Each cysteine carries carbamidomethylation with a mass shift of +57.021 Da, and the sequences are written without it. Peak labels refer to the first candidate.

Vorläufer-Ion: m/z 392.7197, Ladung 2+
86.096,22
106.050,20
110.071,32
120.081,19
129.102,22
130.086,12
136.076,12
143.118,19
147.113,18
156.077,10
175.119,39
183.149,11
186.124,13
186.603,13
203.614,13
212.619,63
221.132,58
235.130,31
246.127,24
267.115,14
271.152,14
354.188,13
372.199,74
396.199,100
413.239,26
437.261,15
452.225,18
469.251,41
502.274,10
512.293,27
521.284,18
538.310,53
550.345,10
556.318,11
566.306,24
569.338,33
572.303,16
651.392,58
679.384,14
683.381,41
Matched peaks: {"immonium L/I": 86.096, "y_1": 106.050, "b_4++": 235.130, "b_3-H2O": 354.188, "b_3": 372.199, "y_4": 413.239, "b_4-NH3": 452.225, "b_4": 469.251, "a_5": 538.310, "b_5": 566.306, "y_5": 569.338, "a_6": 651.392, "b_6": 679.384, "y_6": 683.381}
Suggested sequence: TNRPPLS - 0.99
PTMs: none
Theoretical neutral mass: 783.4239 Da
Precursor mass error: +1.2 ppm
Share of listed intensity explained: 43%
Cleavages seen: 6 of 6
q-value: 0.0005
Source protein: Large ribosomal subunit protein eL18 (Rpl18, P35980)
Location: 56-62
Organism: Mus musculus
Measured neutral mass: 783.425 Da
Order not fixed by the main ion series: none

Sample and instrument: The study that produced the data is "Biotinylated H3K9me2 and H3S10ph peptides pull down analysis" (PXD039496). Organism(s): Mus musculus. Experimental condition: strain: EGFP-SSC cell line; material: spermatogonial stem cell lysate; treatment: H3S10ph peptide bait; time: 48 h differentiation co-culture; extract: biotin-streptavidin peptide pull-down, on-bead digest. Digested with trypsin. MS/MS acquired on Orbitrap Fusion Lumos. Note that fragments of known charge are reported as if singly charged.